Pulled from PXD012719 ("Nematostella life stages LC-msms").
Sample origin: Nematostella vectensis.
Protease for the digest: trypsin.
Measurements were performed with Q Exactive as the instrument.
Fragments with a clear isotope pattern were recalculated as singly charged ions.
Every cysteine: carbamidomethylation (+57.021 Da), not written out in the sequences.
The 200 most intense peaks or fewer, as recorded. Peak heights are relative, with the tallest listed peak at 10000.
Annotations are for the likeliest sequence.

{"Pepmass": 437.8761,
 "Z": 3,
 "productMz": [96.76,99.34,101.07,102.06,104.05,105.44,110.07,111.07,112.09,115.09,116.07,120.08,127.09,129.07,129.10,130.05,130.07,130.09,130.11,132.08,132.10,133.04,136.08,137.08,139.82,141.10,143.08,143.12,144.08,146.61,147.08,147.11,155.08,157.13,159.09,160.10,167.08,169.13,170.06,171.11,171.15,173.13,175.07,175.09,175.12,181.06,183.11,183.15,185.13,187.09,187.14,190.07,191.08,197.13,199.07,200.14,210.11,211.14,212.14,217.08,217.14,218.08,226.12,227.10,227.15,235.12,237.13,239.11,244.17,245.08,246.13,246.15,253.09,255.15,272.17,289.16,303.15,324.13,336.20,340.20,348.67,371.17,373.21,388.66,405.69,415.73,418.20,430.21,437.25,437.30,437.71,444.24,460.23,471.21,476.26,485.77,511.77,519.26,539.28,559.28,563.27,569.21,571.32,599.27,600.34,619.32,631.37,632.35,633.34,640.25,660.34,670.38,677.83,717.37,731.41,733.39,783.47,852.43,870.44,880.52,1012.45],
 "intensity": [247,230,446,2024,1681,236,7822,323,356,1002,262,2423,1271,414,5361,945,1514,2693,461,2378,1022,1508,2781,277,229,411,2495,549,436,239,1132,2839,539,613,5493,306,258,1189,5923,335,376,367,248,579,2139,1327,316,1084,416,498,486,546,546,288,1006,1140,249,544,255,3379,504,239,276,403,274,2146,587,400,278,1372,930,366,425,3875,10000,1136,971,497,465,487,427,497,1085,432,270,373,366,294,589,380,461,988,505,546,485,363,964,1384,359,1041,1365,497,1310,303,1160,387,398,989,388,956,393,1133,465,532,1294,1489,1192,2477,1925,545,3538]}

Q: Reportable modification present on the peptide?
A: Nope.

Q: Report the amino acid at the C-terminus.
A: Lysine (K)

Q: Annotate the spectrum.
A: 147.11 (y1), 373.21 (y3), 444.24 (y4), 559.28 (y5), 348.67 (y6++), 405.69 (y7++), 471.21 (y8++), 1012.45 (y9), 563.27 (y10++), 129.10 (y1-H2O), 130.09 (y1-NH3), 599.27 (b5-NH3), 272.17 (a2), 324.13 (internal HDA), 102.06 (immonium E), 104.05 (immonium M), 110.07 (immonium H), 159.09 (immonium W), 111.07 (immonium H 13C), 160.10 (immonium W 13C)

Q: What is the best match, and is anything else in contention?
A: WLAMNHDAPEK
Assignment confidence: 99%

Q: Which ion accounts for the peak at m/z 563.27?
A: The identity of the m/z 563.27 peak is y10++: the last 10 residues (LAMNHDAPEK), charge 2+.

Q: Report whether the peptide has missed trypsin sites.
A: Missed sites: 0.